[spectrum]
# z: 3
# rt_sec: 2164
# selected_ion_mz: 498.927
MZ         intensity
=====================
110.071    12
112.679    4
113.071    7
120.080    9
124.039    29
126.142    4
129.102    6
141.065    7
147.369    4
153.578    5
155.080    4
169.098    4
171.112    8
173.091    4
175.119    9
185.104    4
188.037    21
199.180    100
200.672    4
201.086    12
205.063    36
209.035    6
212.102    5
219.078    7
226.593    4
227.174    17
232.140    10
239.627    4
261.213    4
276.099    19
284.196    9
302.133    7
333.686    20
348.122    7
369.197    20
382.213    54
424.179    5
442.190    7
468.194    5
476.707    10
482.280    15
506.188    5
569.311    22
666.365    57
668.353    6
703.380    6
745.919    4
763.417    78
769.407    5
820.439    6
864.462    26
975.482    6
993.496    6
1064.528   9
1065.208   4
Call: LIGM(ox)AETPPSLHGR
Posterior probability: 99%
Calculated monoisotopic mass: 1493.7660 Da; Organism: Nitrospira moscoviensis; Neutral mass: 1493.759 Da
Labelled peaks:
110.071	imm. H
171.112	int IG
173.091	int AE-CO
175.119	y1
185.104	y3++
199.180	a2
201.086	int AE
205.063	int GM(ox)
219.078	int M(ox)A
227.174	b2
232.140	y2
276.099	int GM(ox)A
284.196	b3
302.133	int AET
333.686	y6++
348.122	int M(ox)AE
369.197	y3
382.213	y7++
482.280	y4
569.311	y5
666.365	y6
763.417	y7
864.462	y8
975.482	y9-H2O
993.496	y9
1064.528	y10

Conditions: The analysed material came from Nitrospira moscoviensis. The sample: run type: fraction series; strain: M-1; genome: NZ_CP011801.1; material: cells; medium: NOB mineral salts medium with nitrite; setting: membrane bioreactor, steady state; extract: soluble protein fraction, high pH reversed-phase fractionated; fraction: high pH fraction 6. Digestion: trypsin. Instrument for these spectra: Q Exactive.